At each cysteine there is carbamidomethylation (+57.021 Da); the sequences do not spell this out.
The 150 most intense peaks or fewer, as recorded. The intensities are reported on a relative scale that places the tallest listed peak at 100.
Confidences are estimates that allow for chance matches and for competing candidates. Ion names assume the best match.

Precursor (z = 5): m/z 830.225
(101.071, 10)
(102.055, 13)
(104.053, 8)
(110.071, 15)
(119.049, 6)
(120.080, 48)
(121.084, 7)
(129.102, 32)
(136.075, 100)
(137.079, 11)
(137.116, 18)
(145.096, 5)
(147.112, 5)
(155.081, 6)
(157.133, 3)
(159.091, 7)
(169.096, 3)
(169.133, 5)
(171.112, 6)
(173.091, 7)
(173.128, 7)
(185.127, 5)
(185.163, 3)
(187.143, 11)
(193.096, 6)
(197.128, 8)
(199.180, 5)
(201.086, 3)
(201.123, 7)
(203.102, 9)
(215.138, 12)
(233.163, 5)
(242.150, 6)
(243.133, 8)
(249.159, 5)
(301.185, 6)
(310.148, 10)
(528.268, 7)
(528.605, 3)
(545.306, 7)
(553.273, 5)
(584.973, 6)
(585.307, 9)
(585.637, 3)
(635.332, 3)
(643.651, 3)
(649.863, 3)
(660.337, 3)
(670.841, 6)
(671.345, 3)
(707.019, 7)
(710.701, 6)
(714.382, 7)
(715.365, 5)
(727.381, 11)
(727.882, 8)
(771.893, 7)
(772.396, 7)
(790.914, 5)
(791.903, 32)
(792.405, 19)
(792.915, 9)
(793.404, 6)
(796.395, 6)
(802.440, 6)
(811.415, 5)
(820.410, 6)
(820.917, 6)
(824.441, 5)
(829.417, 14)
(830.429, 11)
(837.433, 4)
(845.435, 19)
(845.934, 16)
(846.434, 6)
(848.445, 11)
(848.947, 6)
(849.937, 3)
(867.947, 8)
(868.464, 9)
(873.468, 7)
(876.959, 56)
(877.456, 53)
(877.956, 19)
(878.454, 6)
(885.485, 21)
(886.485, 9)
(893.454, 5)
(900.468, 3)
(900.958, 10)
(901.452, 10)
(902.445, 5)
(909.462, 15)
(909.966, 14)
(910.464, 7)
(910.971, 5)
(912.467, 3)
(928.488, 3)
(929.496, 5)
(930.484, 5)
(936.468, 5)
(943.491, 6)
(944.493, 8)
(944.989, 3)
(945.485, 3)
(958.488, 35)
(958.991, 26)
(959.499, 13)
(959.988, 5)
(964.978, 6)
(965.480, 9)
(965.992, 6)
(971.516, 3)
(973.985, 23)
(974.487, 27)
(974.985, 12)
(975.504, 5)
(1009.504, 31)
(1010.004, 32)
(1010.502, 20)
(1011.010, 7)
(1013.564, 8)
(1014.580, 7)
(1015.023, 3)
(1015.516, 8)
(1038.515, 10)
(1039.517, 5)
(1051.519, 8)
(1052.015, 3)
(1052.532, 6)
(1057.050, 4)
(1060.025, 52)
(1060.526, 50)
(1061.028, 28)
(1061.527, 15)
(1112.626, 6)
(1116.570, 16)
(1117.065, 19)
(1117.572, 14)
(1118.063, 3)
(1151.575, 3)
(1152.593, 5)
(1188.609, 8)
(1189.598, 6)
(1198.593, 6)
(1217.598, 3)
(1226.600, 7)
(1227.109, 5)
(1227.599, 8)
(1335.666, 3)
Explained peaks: Imm-Q at 101.071, Imm-E at 102.055, Imm-M at 104.053, Imm-H at 110.071, Imm-F at 120.080, Imm-F M+1 at 121.084, y_1-H2O+ at 129.102, Imm-Y at 136.075, Imm-Y M+1 at 137.079, a_2+ at 145.096, y_1+ at 147.112, b_2-H2O+ at 155.081, int. AI-CO at 157.133, Imm-W at 159.091, int. LG at 171.112, b_2+ at 173.091, int. AI at 185.127, int. TL-CO at 187.143, int. TL-H2O at 197.128, int. AE at 201.086, int. TL at 215.138, int. IE at 243.133, y_3+ at 301.185, b_3+ at 310.148, b_15+++ at 528.268, b_15+++ M+1 at 528.605, y_5+ at 545.306, b_5+ at 553.273, b_17+++ at 584.973, int. PKDML at 585.307, b_12++ at 635.332, y_11++ at 649.863, y_6+ at 660.337, b_13++ at 670.841, b_13++ M+1 at 671.345, y_18+++ at 707.019, b_20+++ at 710.701, y_12++ at 714.382, b_14++ at 727.381, b_14++ M+1 at 727.882, y_13++ at 771.893, y_13++ M+1 at 772.396, b_15++ at 791.903, b_15++ M+1 at 792.405, y_14++ at 845.435, y_14++ M+1 at 845.934, y_14++ M+2 at 846.434, b_16++ at 848.445, b_16++ M+1 at 848.947, b_17-H2O++ at 867.947, y_8-NH3+ at 868.464, b_17++ at 876.959, b_17++ M+1 at 877.456, b_17++ M+2 at 877.956, b_17++ M+3 at 878.454, y_8+ at 885.485, y_8+ M+1 at 886.485, b_9-H2O+ at 893.454, y_15-H2O++ at 900.468, y_15-NH3++ at 900.958, y_15-NH3++ M+1 at 901.452, y_15++ at 909.462, y_15++ M+1 at 909.966, y_15++ M+2 at 910.464, y_15++ M+3 at 910.971, y_24+++ at 936.468, b_18++ at 958.488, b_18++ M+1 at 958.991, b_18++ M+2 at 959.499, y_16-H2O++ at 964.978, y_16-NH3++ at 965.480, y_16++ at 973.985, y_16++ M+1 at 974.487, y_16++ M+2 at 974.985, y_17++ at 1009.504, y_17++ M+1 at 1010.004, y_17++ M+2 at 1010.502, y_17++ M+3 at 1011.010, y_9+ at 1013.564, b_19++ at 1015.023, y_18-NH3++ at 1051.519, y_18-NH3++ M+1 at 1052.015, b_20-NH3++ at 1057.050, y_18++ at 1060.025, y_18++ M+1 at 1060.526, y_18++ M+2 at 1061.028, y_18++ M+3 at 1061.527, y_10+ at 1112.626, y_19++ at 1116.570, y_19++ M+1 at 1117.065, y_19++ M+2 at 1117.572, b_11-NH3+ at 1151.575, y_20-NH3++ at 1189.598, y_21-H2O++ at 1217.598, y_21++ at 1226.600, y_21++ M+1 at 1227.109
First choice: TAHKN(+0.98)GSTLKETAIELGYLTAEQFDEWVKPKDMLGPK
Est. probability: 0.99
Could also be: nothing close
Modified residues: deamidation on N5
Formula: C186H292N46O59S
Intensity explained: 80%
Cleavages seen: 25 of 36
Species: Homo sapiens
Precursor neutral mass: 4146.089 Da
Residues whose order the peaks leave open: T1-A2, K4-N5, G6-T12, P30-K31, M33-L34, G35-P36

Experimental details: Organism of origin: Homo sapiens. The sample: material: cell lysate; method: SILAC, Q Exactive; silac pair: MCF-10A vs MCF-7. Proteolytic enzyme: trypsin. Note that fragmentation was by HCD.